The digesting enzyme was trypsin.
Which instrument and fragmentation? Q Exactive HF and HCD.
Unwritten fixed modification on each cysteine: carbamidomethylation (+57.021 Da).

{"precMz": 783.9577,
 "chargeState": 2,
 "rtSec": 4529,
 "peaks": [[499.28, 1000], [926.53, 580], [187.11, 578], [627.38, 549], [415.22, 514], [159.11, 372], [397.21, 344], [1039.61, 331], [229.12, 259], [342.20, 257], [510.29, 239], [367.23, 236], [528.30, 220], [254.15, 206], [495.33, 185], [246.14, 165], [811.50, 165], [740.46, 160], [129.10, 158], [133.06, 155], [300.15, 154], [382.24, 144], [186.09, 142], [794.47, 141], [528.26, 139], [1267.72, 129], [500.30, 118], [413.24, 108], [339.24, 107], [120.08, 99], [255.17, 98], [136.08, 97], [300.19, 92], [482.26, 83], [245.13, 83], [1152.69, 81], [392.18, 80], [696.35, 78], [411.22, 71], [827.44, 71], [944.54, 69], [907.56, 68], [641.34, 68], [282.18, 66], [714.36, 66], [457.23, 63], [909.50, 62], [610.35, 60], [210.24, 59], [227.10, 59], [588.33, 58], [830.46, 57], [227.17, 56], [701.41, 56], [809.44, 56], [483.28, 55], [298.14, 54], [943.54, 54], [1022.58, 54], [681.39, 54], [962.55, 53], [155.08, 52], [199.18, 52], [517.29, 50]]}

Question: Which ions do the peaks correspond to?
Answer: 133.06: y(1) +N, 246.14: y(2) +I, 499.28: y(5) +PGV, 627.38: y(6) +K, 740.46: y(7) +I, 811.50: y(8) +A, 926.53: y(9) +D, 1039.61: y(10) +I, 1152.69: y(11) +L, 1267.72: y(12) +D, 187.11: b(2) +SV, 300.19: b(3) +I, 415.22: b(4) +D, 528.30: b(5) +L, 827.44: b(8) +IDA, 229.12: y(2)-NH3, 482.26: y(5)-NH3, 610.35: y(6)-NH3, 794.47: y(8)-NH3, 909.50: y(9)-NH3, 1022.58: y(10)-NH3, 282.18: b(3)-H2O, 397.21: b(4)-H2O, 510.29: b(5)-H2O, 809.44: b(8)-H2O, 159.11: a(2), 155.08: int. PG, 199.18: int. LI-CO, 227.17: int. LI, 254.15: int. PGV, 300.15: int. IDA, 339.24: int. IKP, 342.20: int. IDL, 367.23: int. PGVI, 382.24: int. KPGV, 413.24: int. LIDA, 457.23: int. DLID

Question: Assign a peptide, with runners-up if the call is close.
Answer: SVIDLIDAIKPGVIN [99%]

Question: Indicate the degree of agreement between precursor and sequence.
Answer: Expected m/z 783.9587; deviation -1.3 ppm.